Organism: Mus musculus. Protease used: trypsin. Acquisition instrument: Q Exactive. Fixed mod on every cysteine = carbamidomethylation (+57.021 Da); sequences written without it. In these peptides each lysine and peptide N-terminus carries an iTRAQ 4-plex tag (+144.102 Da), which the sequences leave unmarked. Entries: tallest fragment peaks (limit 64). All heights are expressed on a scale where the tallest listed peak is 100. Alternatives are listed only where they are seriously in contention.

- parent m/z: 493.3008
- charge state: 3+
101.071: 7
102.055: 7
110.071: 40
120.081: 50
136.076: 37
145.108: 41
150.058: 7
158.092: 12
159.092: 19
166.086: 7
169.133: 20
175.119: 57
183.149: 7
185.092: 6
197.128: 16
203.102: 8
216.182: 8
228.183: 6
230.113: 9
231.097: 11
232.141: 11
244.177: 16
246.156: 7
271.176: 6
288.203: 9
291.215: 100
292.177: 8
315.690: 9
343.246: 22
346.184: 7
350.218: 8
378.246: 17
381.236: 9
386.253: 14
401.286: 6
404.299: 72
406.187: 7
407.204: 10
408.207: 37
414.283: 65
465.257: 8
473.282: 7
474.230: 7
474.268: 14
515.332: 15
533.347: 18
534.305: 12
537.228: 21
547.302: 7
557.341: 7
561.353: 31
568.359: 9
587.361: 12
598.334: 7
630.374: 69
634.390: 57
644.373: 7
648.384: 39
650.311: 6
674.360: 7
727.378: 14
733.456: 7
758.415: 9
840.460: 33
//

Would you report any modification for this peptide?
The answer is no.

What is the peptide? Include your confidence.
1) VVAFSPVTELK | 99%

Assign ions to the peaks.
y1 = 291.22, y2 = 404.30, b5-H2O = 630.37, b3 = 414.28, y4 = 634.39, imm F = 120.08, tag ion = 145.11, b5 = 648.38, b4 = 561.35, b2 = 343.25, internal PV-CO = 169.13, y3 = 533.35, internal PV = 197.13, b1 = 244.18, y3-H2O = 515.33, internal TE = 231.10, internal TE-CO = 203.10, a1 = 216.18, y5 = 733.46, imm E = 102.06, internal SP = 185.09

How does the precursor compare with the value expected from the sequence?
The deviation from the calculated m/z of 493.3005 is +0.7 ppm.

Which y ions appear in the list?
y1, y2, y3, y4 and y5.